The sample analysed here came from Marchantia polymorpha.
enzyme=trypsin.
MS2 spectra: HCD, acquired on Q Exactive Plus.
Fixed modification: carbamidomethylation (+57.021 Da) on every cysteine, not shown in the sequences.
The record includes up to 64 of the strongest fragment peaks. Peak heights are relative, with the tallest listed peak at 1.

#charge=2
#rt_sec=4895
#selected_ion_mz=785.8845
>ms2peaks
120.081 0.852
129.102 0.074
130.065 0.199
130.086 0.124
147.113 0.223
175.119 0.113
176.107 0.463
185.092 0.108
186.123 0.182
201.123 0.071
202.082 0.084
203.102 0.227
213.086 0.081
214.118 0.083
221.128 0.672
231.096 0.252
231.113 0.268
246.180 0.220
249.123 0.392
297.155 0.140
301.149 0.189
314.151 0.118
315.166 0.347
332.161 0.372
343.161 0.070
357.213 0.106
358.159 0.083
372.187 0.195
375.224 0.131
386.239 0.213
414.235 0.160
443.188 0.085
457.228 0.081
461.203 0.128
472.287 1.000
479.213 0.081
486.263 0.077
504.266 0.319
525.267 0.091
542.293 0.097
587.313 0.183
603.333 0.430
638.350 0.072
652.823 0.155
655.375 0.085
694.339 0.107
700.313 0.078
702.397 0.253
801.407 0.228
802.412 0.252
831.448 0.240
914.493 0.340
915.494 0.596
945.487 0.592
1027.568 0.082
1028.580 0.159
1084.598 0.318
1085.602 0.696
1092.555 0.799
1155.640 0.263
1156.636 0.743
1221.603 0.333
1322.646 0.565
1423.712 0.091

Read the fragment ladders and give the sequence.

Precursor (2+) at m/z 785.8845: neutral mass 1569.754 Da.

y series, read from the C-terminus, starting from water plus a proton (19.018):
y1 147.113: +128.095 = K
y2 246.180: +99.067 = V
y3 375.224: +129.044 = E
y4 504.266: +129.042 = E
y5 603.333: +99.067 = V
y6 702.397: +99.064 = V
y7 831.448: +129.051 = E
y8 945.487: +114.039 = N
y9 1092.555: +147.068 = F
y10 1221.603: +129.048 = E
y11 1322.646: +101.043 = T
Spacing between the final y ion and MH+: 248.12 = a gap that may be F + T (this step gives no order)

The b ladder begins at 1.007 (a proton) and is read from the N-terminus:
b2 249.123: +248.116 = a gap that may be F + T (this step gives no order)
b4 479.213: +230.090 = a gap that may be E + T, or M + V (this step gives no order)

The steps fix [gap 248.116]TEFNEVVEEVK, where a mass stands for residues that they leave open.

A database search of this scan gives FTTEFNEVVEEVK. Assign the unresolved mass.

248.116 Da is FT, whose residues add up to 248.116.
Total: 1569.756 Da calculated, 1569.754 Da from the precursor.

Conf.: very high, 99%
Labelled peaks:
147.113  y1
246.180  y2
375.224  y3
504.266  y4
603.333  y5
702.397  y6
831.448  y7
945.487  y8
1092.555  y9
1221.603  y10
1322.646  y11
249.123  b2
479.213  b4
129.102  y1-H2O
130.086  y1-NH3
357.213  y3-H2O
652.823  y11-H2O²⁺
231.113  b2-H2O
332.161  b3-H2O
461.203  b4-H2O
221.128  a2
185.092  internal TT-H2O
203.102  internal TT
213.086  internal TE-H2O
231.096  internal TE
343.161  internal NEV
358.159  internal VEE
457.228  internal EVVE
120.081  immonium F
Likely interfering peptide: ISNVAGIIVDDPSLR, 2+, precursor 784.94. Ions: y1 175.119, b2 201.123, b3 315.166, b4 414.235, y4 472.287, b6 542.293, y5 587.313, b7 655.375, y7 801.407, y8 914.493, y10 1084.598, y11 1155.640